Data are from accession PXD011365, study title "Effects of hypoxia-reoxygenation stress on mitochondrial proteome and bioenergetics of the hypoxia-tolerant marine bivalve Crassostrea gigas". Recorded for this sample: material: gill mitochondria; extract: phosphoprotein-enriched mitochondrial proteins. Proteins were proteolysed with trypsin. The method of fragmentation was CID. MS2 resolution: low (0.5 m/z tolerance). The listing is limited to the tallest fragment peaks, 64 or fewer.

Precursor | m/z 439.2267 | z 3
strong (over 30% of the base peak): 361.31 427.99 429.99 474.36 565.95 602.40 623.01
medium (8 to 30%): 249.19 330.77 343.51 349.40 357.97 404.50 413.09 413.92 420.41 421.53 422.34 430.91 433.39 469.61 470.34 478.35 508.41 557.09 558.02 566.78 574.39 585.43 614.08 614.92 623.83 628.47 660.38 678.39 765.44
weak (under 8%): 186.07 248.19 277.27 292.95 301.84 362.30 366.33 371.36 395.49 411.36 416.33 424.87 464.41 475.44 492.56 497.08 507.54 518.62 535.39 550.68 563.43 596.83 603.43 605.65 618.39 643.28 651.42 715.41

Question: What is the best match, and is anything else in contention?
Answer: ANDHFEQLLTK (prob. 99%)

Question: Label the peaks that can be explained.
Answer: 186.07 (b2); 248.19 (y2); 301.84 (y5++); 361.31 (y3); 362.30 (y3 13C); 366.33 (y6++); 433.39 (p-H2O+++); 474.36 (y4); 475.44 (y4 13C); 478.35 (b8++); 508.41 (y8++); 565.95 (y9++); 602.40 (y5); 603.43 (y5 13C); 623.01 (y10++)

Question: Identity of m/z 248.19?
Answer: Assignment for m/z 248.19: y2, i.e. the last 2 residues (TK), charge 1+.